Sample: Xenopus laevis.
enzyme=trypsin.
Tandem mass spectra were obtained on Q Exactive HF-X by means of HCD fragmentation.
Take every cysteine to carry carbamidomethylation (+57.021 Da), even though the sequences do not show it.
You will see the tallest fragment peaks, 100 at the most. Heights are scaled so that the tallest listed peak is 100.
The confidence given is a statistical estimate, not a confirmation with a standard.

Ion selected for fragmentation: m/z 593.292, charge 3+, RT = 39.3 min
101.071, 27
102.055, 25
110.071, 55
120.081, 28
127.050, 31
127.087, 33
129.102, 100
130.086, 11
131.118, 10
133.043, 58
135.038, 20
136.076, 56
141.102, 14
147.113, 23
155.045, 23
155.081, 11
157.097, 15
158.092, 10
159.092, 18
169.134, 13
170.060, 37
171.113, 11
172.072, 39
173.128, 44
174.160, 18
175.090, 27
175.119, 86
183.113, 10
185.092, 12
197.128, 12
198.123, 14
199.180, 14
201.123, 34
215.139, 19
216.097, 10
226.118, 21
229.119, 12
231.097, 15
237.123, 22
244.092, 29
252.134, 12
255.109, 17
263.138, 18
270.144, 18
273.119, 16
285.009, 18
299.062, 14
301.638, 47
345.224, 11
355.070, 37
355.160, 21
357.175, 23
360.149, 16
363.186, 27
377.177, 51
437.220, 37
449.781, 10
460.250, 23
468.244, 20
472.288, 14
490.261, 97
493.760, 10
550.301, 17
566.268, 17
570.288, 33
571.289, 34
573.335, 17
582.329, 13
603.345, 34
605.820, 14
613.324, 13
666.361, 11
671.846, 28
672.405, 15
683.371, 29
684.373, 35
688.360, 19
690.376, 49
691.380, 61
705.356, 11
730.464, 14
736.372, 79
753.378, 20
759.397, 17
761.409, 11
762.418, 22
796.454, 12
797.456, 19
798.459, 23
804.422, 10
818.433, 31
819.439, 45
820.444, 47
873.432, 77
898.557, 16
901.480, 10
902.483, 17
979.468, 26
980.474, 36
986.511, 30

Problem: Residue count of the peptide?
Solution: 15 residues long.

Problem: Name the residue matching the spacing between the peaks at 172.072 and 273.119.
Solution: They sit 101.047 apart, and that matches threonine (T) (residue mass 101.048).

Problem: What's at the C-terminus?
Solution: R, arginine.

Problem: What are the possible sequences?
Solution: GNTYDQLLHGLNYNR
Probability correct: 0.99

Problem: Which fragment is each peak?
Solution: Imm-Q 101.071; Imm-H 110.071; Imm-Y 136.076; b(2)-NH3 155.045; y(1)-NH3 158.092; b(2) 172.072; y(1) 175.119; b(3)-H2O 255.109; b(3) 273.119; DQL internal 357.175; y(7)(2+) 437.220; y(8)(2+) 493.760; y(9)(2+) 550.301; y(4) 566.268; y(10)-NH3(2+) 605.820; y(11)(2+) 671.846; y(6) 736.372; y(12)(2+) 753.378; y(7) 873.432; y(8) 986.511
Probably mixed in: KSPQELLCGASLISDR, 3+, precursor 591.98. Ions: y(3) 377.177; y(4) 490.261; b(5) 570.288; y(5) 603.345; b(6) 683.371; y(6) 690.376; y(7) 761.409; b(7) 796.454; y(8) 818.433